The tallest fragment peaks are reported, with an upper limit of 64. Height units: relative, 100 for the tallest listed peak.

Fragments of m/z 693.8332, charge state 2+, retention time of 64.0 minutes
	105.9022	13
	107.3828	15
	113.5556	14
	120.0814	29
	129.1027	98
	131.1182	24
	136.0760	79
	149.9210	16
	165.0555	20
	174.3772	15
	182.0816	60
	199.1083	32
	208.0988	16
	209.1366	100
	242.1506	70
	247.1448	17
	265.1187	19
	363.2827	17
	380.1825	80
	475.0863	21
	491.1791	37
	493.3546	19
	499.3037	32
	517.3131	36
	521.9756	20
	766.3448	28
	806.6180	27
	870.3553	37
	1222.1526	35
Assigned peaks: 182.0816 -> y(1); 380.1825 -> y(3); 870.3553 -> y(7); 242.1506 -> b(2); 517.3131 -> b(4); 265.1187 -> y(2)-H2O; 499.3037 -> b(4)-H2O; 199.1083 -> internal-PT; 491.1791 -> internal-PYDD; 120.0814 -> imm F; 136.0760 -> imm Y
Putative IDs:
#1 IQKFPYDDPTY: 0.90
PTMs: none
Chemical formula: C66H91N13O20
Calculated monoisotopic mass: 1385.6503 Da
Explained intensity: 50%
Protein: Protein LTO1 homolog (LTO1, Q8WV07)
Residues: 89-99
Precursor neutral mass: 1385.652 Da
Residues the ladder does not order: I1-Q2, K3-F4, P5-D8, P9-T10

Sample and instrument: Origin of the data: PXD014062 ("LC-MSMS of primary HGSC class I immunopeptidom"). Organism of origin: Homo sapiens. Conditions of this sample: material: ovarian tumor tissue; clinical group: high-grade serous ovarian carcinoma; extract: MHC class I immunoprecipitated peptides (W6/32). The peptides were not produced by a protease digestion step. Instrument: Q Exactive HF.